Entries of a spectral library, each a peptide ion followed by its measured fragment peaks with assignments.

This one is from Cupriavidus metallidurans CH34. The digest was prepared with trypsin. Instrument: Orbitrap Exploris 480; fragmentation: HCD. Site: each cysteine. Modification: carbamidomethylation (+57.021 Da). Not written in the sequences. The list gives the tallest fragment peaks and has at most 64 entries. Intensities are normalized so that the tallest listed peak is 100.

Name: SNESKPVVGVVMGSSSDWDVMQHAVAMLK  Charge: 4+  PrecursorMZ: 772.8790
(1430.723) 13
(1428.725) 12 = y12+
(1244.632) 14
(1242.639) 32 = y11+
(1128.594) 15
(1127.608) 30 = y10+
(1096.587) 23 = b11+
(1050.484) 15
(1046.505) 11 = y19++
(1028.536) 38 = y9+
(997.950) 15
(997.524) 85 = b10+
(996.946) 12 = y18++
(988.458) 10 = y18-NH3++
(980.502) 9 = b10-NH3+
(938.469) 10
(931.933) 28 = y17++ isotope
(931.437) 19 = y17++
(922.927) 13 = y17-NH3++
(922.451) 11
(914.465) 25
(902.924) 10 = y16++
(898.464) 100 = b9+
(897.497) 22 = y8+
(895.461) 13
(881.444) 18 = b9-NH3+
(880.460) 20 = b9-H2O+
(868.441) 12
(859.910) 10
(844.455) 11
(841.438) 14 = b8+
(815.887) 15 = y14++
(769.433) 28 = y7+
(751.402) 10
(743.364) 9
(742.377) 13 = b7+
(731.384) 12
(715.362) 21 = y12++ isotope
(714.865) 13 = y12++
(702.345) 11
(661.348) 12
(638.326) 13
(632.381) 19 = y6+
(567.276) 10
(561.342) 13 = y5+
(499.273) 15 = b10++
(485.275) 12
(462.271) 30 = y4+
(452.290) 12 = internal-PVVGV
(449.736) 14 = b9++
(440.729) 10 = b9-H2O++
(434.154) 10
(418.153) 12 = b4+
(416.258) 11
(391.239) 19 = y3+
(353.220) 10 = internal-PVVG
(331.126) 12 = b3+
(302.113) 13 = internal-DW
(296.196) 14 = internal-PVV
(260.197) 30 = y2+
(256.166) 10 = internal-VVG
(244.093) 11 = internal-NE
(233.164) 13
(213.088) 11
Chance of being right: 0.99